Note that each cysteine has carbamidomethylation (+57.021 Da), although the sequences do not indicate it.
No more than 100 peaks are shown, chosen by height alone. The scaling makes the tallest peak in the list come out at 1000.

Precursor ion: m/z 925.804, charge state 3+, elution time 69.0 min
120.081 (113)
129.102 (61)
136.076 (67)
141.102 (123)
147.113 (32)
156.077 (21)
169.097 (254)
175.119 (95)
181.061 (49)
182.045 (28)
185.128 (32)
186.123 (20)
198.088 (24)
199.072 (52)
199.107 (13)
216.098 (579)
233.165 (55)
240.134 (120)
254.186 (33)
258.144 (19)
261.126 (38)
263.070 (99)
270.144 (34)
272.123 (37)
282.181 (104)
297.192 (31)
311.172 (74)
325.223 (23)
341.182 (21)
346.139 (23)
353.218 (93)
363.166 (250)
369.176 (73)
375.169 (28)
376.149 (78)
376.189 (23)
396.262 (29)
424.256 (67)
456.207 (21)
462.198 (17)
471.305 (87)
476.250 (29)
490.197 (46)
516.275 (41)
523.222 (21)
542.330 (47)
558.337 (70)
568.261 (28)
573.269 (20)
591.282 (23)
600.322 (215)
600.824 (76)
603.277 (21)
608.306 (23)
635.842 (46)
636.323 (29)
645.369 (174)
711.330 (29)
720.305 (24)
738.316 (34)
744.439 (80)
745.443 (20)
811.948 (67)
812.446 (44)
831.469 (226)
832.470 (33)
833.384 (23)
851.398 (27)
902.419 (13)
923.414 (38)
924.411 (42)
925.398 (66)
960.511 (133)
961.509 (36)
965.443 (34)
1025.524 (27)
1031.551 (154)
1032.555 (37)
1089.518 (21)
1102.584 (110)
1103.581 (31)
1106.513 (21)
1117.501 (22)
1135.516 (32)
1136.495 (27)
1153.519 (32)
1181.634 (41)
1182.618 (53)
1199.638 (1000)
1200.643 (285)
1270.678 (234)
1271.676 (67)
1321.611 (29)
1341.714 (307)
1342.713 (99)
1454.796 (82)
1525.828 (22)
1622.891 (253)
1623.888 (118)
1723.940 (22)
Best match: SQFIDM(ox)LNSTPAIAAPAAESVSSPAKR 99%
PTMs: oxidation on M6 | Chemical formula: C119H195N33O41S | Intensity explained: 88% | Backbone bonds with an ion: 23 of 26 | Protein match: Cytoplasmic filament protein A (cfpA, Q73PF7) | Position in protein: 624-650 | Precursor neutral mass: 2774.390 Da | Residues whose order the peaks leave open: S1-Q2, P24-K26
Matched peaks: 175.119 y1 +R; 471.305 y4 +PAK; 558.337 y5 +S; 645.369 y6 +S; 744.439 y7 +V; 831.469 y8 +S; 960.511 y9 +E; 1031.551 y10 +A; 516.275 y10(2+); 1102.584 y11 +A; 1199.638 y12 +P; 600.322 y12(2+); 1270.678 y13 +A; 635.842 y13(2+); 1341.714 y14 +A; 1454.796 y15 +I; 1525.828 y16 +A; 1622.891 y17 +P; 811.948 y17(2+); 1723.940 y18 +T; 216.098 b2 +SQ; 363.166 b3 +F; 476.250 b4 +I; 591.282 b5 +D; 738.316 b6 +M(ox); 851.398 b7 +L; 965.443 b8 +N; 1153.519 b10 +ST; 1321.611 b12 +PA; 1181.634 y12-H2O; 1182.618 y12-NH3; 198.088 b2-H2O; 199.072 b2-NH3; 346.139 b3-NH3; 573.269 b5-H2O; 720.305 b6-H2O; 833.384 b7-H2O; 1089.518 b10-CH4SO; 1135.516 b10-H2O; 1136.495 b10-NH3; 141.102 int(PA-CO); 169.097 int(PA); 185.128 int(AI); 199.107 int(TP); 240.134 int(AAP); 261.126 int(M(ox)L); 263.070 int(DM(ox)); 270.144 int(TPA); 272.123 int(AAE); 282.181 int(PAI); 297.192 int(PAK); 311.172 int(AAPA); 353.218 int(PAIA); 369.176 int(PAAE); 375.169 int(M(ox)LN); 376.189 int(FID); 424.256 int(PAIAA); 456.207 int(PAAES); 490.197 int(DM(ox)LN); 523.222 int(FIDM(ox)); 120.081 immonium F; 600.824 y12(2+) 13C; 745.443 y7 13C; 812.446 y17(2+) 13C; 832.470 y8 13C; 961.509 y9 13C; 1032.555 y10 13C; 1103.581 y11 13C; 1200.643 y12 13C; 1271.676 y13 13C; 1342.713 y14 13C; 1623.888 y17 13C

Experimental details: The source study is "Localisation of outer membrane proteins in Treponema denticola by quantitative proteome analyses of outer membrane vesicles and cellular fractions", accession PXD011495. The sample was sourced from Treponema denticola ATCC 35405. Experimental condition: strain: ATCC 35405. Proteins were cut into peptides with trypsin. Spectrometer: Q Exactive.